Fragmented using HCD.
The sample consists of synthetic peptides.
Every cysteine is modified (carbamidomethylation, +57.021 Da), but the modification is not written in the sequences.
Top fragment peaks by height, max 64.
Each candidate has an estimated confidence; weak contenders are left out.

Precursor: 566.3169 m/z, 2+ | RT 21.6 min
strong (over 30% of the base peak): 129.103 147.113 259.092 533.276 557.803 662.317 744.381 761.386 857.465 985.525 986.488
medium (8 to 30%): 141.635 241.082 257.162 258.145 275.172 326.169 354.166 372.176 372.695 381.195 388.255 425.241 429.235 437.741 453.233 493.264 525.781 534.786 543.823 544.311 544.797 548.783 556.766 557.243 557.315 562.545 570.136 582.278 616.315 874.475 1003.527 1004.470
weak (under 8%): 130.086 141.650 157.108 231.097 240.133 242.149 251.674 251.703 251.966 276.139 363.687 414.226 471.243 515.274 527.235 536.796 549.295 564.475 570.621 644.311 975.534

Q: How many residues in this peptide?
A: 9 residues long.

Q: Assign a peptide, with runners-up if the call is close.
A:
- RAWTTQLQK | very strong, 99%

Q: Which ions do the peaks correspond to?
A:
- 129.103: y1-18
- 130.086: y1-17
- 147.113: y1
- 257.162: y2-18
- 258.145: b4(2+)
- 275.172: y2
- 363.687: b6-18(2+)
- 372.695: b6(2+)
- 388.255: y3
- 414.226: b3
- 429.235: b7(2+)
- 493.264: b8(2+)
- 515.274: b4
- 557.315: prec-18(2+)
- 557.803: prec-17(2+)
- 616.315: b5
- 744.381: b6
- 857.465: b7
- 975.534: y8
- 985.525: b8

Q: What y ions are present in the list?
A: y1, y2, y3 and y8.